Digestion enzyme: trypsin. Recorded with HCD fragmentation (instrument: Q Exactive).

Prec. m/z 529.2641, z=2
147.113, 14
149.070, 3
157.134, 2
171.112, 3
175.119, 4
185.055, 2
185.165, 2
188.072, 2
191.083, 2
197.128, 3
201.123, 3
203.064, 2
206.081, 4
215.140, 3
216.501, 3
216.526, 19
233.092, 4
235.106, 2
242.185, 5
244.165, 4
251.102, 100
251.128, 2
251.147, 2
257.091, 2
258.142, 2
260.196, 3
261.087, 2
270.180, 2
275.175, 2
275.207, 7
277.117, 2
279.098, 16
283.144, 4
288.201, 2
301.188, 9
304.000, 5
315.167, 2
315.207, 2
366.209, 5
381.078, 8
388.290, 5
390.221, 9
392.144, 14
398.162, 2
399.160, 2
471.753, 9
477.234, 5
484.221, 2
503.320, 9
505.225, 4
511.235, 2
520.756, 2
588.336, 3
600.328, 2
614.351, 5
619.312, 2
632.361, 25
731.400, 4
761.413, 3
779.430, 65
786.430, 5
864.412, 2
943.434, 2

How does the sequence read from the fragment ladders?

The neutral mass of the precursor (m/z 529.2641, 2+) is 1056.514 Da.

We read the y series from the C-terminus, starting from water plus a proton (19.018):
y1 147.113: +128.095 = K
y2 275.207: +128.094 = K
y3 388.290: +113.083 = L/I
y4 503.320: +115.030 = D
y5 632.361: +129.041 = E
y6 779.430: +147.069 = F
Gap between the last y ion and the whole peptide (MH+): 278.09 = a gap (could be D + Y, or F + M, or M + M(+15.99), in either order)

Putting the steps together: (278.09 Da)FEDLKK. This is not a full sequence. Leu and Ile weigh the same, so both are written L.

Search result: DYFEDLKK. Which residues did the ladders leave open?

Gap 278.09 -> DY (278.090)
Its calculated mass is 1056.513 Da, and the precursor gives 1056.514.

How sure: 99%
Annotated peaks: 251.102: a2 | 779.430: y6 | 632.361: y5 | 279.098: b2 | 147.113: y1 | 392.144: int(FED) | 503.320: y4 | 471.753: y7 2+ | 390.221: y6 2+ | 275.207: y2 | 614.351: y5-H2O | 388.290: y3 | 242.185: int(LK) | 761.413: y6-H2O | 520.756: parent-NH3 2+ | 277.117: int(FE) | 261.087: b2-H2O